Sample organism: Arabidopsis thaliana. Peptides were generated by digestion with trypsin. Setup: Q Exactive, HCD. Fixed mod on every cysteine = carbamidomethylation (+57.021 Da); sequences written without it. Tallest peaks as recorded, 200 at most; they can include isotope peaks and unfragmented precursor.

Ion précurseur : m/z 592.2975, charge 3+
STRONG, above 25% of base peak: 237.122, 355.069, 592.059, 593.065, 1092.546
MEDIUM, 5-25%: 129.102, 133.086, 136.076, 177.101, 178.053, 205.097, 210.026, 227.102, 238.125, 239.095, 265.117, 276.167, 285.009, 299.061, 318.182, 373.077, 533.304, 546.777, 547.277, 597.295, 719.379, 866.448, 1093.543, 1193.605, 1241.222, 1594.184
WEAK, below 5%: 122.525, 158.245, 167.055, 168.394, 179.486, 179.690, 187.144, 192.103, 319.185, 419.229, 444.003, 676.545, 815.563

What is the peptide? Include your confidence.
TYGFLTPEFWKETR, 0.99

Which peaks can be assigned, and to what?
136.076 Y immonium, 177.101 int. GF-CO, 205.097 int. GF, 227.102 int. PE, 237.122 a2+, 238.125 a2+ 13C, 265.117 b2+, 276.167 y2+, 318.182 int. GFL, 419.229 int. GFLT, 533.304 y4+, 546.777 y8++, 547.277 y8++ 13C, 597.295 y9++, 719.379 y5+, 866.448 y6+, 1092.546 y8+, 1093.543 y8+ 13C, 1193.605 y9+

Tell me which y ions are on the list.
y2, y4, y5, y6, y8 and y9.

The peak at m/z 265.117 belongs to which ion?
The ion observed at m/z 265.117 is b2+. It represents the first 2 residues (TY), charge 1+.

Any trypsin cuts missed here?
1 left uncut: after K11.